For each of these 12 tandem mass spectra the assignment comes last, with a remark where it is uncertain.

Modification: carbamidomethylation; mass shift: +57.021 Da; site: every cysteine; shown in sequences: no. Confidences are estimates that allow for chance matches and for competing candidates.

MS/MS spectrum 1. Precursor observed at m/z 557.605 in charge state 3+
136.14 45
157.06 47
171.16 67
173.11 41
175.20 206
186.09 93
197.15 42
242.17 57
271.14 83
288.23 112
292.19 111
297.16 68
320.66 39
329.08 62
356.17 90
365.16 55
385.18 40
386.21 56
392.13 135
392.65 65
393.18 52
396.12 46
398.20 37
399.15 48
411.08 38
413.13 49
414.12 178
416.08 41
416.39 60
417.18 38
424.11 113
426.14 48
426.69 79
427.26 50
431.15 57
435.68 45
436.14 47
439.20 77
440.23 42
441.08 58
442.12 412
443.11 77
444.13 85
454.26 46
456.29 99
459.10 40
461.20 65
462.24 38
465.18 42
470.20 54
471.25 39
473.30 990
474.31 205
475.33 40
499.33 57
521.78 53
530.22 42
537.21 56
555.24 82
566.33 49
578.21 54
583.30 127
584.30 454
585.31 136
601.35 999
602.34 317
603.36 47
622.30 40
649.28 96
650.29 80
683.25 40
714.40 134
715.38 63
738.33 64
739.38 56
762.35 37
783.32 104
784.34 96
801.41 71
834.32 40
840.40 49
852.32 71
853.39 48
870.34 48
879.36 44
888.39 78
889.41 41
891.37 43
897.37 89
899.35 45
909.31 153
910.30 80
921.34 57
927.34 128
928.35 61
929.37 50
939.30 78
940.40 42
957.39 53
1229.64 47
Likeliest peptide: no peptide assigned

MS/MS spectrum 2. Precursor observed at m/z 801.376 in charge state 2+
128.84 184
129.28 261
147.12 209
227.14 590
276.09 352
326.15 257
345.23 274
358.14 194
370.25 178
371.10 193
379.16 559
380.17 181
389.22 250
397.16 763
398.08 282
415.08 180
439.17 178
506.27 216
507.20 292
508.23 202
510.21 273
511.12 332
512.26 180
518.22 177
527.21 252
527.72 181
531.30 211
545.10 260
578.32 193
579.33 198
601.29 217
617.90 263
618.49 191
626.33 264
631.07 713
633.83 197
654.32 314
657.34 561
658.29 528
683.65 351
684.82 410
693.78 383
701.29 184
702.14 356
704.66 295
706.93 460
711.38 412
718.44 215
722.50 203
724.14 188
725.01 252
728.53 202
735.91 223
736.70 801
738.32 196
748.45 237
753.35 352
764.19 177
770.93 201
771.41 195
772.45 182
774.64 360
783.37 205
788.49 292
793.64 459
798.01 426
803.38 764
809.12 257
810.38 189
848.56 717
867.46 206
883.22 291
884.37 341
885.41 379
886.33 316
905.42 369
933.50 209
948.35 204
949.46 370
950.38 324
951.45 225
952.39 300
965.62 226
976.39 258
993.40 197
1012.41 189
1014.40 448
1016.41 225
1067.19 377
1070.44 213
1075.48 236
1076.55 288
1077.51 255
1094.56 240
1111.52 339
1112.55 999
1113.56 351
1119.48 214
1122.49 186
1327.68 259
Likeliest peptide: unknown

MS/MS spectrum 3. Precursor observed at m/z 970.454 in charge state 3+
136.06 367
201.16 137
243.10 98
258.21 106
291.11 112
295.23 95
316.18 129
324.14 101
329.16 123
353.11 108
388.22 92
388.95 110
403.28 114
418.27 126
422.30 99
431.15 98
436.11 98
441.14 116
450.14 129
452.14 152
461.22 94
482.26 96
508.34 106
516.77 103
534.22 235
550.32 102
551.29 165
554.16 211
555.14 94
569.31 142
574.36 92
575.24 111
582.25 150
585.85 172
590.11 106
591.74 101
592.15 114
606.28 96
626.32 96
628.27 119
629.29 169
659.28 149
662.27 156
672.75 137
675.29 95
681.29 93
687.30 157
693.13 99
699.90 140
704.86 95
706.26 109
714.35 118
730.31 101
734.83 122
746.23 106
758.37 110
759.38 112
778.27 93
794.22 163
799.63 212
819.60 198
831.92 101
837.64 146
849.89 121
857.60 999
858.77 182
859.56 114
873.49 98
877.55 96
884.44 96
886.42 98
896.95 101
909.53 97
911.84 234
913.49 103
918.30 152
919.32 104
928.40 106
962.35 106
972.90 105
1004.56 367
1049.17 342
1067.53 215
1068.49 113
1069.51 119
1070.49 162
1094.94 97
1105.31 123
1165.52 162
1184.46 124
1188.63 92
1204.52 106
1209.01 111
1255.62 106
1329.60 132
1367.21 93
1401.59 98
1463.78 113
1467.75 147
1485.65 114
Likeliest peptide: YCQESQEQEFIVATEPGIIHQM[Oxidation]QK - 90%
Molecular formula: C125H193N33O43S2
Cleavages seen: 10 of 23
Species: Trichodesmium erythraeum
What each peak is: y3 = 422.30, y4 = 550.32, y5 = 687.30, y7 = 913.49, y9 = 1067.53, y13 = 1467.75, b2 = 324.14, b3 = 452.14, b10 = 1329.60, b14++ = 857.60, b6-H2O = 778.27, imm Y = 136.06, y9 iso1 = 1068.49

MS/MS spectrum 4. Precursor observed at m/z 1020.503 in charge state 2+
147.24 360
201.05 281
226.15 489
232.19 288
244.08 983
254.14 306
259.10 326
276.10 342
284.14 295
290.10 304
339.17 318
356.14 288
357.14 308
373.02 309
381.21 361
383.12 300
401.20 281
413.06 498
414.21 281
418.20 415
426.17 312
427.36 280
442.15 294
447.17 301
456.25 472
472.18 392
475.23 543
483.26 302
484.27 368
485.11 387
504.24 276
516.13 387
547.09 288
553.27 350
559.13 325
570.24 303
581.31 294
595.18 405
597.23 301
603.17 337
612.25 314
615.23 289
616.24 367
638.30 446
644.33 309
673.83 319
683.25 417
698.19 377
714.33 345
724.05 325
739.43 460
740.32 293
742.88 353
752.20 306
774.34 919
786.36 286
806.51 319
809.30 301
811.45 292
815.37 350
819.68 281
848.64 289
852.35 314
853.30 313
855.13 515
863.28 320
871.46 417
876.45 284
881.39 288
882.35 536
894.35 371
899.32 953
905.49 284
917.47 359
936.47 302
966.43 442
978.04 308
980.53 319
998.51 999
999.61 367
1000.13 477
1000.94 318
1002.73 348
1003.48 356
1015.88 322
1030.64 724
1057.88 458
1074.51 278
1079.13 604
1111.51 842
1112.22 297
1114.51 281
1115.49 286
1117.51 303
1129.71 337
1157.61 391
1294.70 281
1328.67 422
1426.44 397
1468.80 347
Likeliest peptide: EEENLSNLLVCTYGLTGK - 98%
Molecular formula: C87H142N22O32S
Cleavages seen: 9 of 17
Species: Trichodesmium erythraeum
What each peak is: y4 = 418.20, y5 = 475.23, y6 = 638.30, y7 = 739.43, y8 = 899.32, y9 = 998.51, y10 = 1111.51, b2 = 259.10, b5 = 615.23, y4-NH3 = 401.20, y8-H2O = 881.39, b4-NH3 = 485.11, b5-H2O = 597.23, y9 iso1 = 999.61

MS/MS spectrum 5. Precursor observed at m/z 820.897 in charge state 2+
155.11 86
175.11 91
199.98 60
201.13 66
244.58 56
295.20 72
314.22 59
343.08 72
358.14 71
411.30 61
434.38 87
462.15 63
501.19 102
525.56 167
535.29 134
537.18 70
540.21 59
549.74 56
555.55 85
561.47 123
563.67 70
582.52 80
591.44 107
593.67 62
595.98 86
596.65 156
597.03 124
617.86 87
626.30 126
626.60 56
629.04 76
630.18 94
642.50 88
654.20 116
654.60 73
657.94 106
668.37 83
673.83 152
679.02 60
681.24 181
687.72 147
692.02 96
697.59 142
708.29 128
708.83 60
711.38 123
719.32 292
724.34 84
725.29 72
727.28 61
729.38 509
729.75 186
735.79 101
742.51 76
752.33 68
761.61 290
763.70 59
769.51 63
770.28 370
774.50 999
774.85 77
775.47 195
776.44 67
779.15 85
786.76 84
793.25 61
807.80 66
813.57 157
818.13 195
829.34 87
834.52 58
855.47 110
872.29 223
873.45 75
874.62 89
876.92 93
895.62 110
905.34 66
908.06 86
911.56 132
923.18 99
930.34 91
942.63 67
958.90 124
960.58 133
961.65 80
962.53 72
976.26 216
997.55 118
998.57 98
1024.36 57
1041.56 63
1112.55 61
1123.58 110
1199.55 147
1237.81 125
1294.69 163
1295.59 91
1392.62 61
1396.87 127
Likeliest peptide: no confident match

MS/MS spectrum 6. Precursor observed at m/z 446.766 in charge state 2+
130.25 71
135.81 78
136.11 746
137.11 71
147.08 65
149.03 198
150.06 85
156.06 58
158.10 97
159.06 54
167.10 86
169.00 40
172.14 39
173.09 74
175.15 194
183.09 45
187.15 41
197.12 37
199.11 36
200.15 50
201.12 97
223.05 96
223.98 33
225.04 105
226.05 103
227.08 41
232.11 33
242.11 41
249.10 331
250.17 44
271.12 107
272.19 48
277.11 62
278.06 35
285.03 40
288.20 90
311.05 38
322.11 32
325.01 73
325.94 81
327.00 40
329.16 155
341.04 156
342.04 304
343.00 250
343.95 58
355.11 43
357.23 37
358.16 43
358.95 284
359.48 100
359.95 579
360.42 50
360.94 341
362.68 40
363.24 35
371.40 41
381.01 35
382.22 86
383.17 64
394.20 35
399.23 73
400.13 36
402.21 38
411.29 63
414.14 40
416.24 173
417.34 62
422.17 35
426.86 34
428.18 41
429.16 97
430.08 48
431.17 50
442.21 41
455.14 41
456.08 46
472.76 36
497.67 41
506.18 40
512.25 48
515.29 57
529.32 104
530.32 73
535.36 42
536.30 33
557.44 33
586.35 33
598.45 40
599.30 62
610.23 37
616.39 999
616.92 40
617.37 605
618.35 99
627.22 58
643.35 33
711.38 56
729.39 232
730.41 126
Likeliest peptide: YLSLQLR - 95%
Molecular formula: C41H69N11O11
Cleavages seen: 6 of 6
Species: Trichodesmium erythraeum
What each peak is: y1 = 175.15, y2 = 288.20, y3 = 416.24, y4 = 529.32, y5 = 616.39, y6 = 729.39, b2 = 277.11, y1-NH3 = 158.10, y2-NH3 = 271.12, y3-NH3 = 399.23, y4-NH3 = 512.25, y5-NH3 = 599.30, y6-H2O = 711.38, a2 = 249.10, y3 iso1 = 417.34, y6 iso1 = 730.41

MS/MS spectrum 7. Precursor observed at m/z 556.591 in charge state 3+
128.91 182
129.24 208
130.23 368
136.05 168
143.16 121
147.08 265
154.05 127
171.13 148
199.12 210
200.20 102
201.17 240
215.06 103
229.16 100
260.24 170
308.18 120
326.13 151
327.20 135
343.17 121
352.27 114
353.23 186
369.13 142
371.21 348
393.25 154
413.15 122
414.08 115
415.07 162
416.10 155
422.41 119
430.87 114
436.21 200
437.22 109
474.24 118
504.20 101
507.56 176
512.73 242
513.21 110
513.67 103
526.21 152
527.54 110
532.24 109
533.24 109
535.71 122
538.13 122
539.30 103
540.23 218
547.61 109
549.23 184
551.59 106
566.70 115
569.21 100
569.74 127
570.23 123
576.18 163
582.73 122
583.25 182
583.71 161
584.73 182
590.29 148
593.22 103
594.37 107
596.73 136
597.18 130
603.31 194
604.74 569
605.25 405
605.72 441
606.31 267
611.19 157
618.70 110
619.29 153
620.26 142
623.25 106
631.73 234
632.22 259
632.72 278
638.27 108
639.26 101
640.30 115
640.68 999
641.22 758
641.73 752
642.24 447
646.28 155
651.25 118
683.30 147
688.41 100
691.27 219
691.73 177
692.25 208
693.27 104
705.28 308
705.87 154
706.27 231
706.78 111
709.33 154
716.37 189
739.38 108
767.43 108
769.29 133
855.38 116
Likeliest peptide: no peptide assigned

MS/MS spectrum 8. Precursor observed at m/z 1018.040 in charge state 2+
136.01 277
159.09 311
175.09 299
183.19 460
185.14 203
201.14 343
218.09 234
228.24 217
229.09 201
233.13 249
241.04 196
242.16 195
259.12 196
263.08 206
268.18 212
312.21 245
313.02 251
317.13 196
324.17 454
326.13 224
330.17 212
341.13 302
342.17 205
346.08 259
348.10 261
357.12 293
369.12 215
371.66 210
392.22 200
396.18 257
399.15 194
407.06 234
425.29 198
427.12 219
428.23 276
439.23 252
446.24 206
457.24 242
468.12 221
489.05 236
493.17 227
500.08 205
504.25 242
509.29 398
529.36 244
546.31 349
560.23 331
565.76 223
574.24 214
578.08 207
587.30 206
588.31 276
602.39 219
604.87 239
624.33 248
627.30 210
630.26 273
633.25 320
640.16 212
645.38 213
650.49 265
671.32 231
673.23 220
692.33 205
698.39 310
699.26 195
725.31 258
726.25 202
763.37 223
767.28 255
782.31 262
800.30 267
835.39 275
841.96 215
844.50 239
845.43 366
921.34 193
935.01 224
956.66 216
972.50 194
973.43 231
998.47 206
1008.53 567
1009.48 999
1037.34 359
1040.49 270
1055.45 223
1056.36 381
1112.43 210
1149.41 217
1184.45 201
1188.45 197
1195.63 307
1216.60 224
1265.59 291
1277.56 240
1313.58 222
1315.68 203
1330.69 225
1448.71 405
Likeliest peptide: unidentified

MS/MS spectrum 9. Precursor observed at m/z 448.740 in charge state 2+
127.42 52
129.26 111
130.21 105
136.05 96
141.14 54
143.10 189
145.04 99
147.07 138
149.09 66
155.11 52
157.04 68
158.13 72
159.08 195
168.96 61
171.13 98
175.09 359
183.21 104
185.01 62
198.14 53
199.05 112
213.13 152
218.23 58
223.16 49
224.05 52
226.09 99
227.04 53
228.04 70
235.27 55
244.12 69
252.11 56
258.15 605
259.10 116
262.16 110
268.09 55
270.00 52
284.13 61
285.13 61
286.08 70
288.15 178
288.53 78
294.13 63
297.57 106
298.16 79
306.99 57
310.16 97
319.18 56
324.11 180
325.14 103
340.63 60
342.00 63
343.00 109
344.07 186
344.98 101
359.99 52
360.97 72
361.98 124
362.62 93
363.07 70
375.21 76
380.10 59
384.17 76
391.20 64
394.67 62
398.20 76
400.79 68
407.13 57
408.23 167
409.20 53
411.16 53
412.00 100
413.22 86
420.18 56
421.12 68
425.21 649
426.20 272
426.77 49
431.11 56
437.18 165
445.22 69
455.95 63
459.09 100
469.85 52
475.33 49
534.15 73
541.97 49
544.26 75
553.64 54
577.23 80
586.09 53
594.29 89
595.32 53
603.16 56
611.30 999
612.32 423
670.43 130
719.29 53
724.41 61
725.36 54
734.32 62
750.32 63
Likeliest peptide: no peptide assigned

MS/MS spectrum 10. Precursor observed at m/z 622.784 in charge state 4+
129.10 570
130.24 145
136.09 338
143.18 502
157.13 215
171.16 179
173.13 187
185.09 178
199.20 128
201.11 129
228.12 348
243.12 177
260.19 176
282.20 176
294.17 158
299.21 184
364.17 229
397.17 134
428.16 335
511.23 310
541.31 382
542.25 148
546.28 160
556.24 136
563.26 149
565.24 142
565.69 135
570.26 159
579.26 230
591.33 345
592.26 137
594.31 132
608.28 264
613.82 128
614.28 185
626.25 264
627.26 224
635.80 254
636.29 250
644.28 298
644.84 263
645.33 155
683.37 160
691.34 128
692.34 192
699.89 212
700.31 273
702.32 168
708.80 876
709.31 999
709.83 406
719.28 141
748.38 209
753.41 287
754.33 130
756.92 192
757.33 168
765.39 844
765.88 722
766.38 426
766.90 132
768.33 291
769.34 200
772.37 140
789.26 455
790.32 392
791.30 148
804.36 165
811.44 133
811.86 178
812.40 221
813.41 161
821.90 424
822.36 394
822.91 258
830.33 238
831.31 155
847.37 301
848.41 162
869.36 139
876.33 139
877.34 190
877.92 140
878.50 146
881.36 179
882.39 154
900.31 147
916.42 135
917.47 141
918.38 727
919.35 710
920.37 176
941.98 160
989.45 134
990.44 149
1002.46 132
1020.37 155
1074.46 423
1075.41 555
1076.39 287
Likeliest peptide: unknown

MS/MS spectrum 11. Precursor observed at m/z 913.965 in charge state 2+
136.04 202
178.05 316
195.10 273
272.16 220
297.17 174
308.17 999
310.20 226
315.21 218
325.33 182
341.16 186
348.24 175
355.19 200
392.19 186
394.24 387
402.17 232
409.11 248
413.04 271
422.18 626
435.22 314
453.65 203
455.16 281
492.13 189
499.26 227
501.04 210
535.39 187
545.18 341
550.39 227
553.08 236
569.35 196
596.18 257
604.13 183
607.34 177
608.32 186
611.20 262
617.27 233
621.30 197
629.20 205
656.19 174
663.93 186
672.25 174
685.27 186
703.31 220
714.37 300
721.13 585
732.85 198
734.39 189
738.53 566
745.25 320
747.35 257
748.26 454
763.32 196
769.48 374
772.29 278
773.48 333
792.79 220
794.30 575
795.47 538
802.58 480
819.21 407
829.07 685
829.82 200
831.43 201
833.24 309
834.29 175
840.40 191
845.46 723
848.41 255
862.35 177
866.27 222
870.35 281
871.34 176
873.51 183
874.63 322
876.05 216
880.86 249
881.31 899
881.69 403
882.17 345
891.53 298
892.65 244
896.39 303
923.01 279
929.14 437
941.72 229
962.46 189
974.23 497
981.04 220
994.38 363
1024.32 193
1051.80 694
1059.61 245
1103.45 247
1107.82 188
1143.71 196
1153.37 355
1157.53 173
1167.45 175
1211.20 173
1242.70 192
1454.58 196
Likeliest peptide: GHLNPDQAIFISNLCK - 70%
What each peak is: y5 = 621.30, y6 = 734.39, y7 = 881.31, y8 = 994.38, y12++ = 703.31, b2 = 195.10, b3 = 308.17, b4 = 422.18, b8 = 833.24, y3-H2O = 402.17, b6-NH3 = 617.27, b7-NH3 = 745.25, a4 = 394.24, b8 iso1 = 834.29

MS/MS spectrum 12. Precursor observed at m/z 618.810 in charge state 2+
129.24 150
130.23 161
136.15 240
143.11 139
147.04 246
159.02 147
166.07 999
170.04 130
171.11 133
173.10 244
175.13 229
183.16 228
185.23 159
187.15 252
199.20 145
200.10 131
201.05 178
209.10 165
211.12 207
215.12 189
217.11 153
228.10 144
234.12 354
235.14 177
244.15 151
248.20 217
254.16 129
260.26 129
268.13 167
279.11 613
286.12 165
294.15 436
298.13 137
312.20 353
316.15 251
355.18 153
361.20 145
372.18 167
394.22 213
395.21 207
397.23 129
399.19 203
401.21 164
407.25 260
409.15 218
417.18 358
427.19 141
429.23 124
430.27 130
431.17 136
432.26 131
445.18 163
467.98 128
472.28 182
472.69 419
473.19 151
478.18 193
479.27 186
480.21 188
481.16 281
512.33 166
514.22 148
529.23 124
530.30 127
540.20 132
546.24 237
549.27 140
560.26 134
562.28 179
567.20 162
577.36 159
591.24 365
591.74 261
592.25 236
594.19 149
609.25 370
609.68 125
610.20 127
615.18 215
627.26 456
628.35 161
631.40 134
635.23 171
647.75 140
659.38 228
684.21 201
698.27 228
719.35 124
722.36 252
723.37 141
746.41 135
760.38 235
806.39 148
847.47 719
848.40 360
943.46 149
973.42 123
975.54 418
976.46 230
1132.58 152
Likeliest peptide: NFQSTINAWR - 90%
Molecular formula: C55H81N17O16
Cleavages seen: 7 of 9
Species: Trichodesmium erythraeum
What each peak is: y1 = 175.13, y2 = 361.20, y4 = 546.24, y5 = 659.38, y6 = 760.38, y7 = 847.47, y8 = 975.54, b2-H2O = 244.15, b3-H2O = 372.18, b5-H2O = 560.26, a2 = 234.12, imm W = 159.02, y7 iso1 = 848.40, y8 iso1 = 976.46

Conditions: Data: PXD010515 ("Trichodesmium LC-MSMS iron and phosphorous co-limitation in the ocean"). The origin of the sample is Trichodesmium erythraeum IMS101. Recorded for this sample: strain: IMS101. Peptides were generated by digestion with trypsin. Recorded on Orbitrap Fusion. The fragment scans are low resolution (about ±0.5 m/z).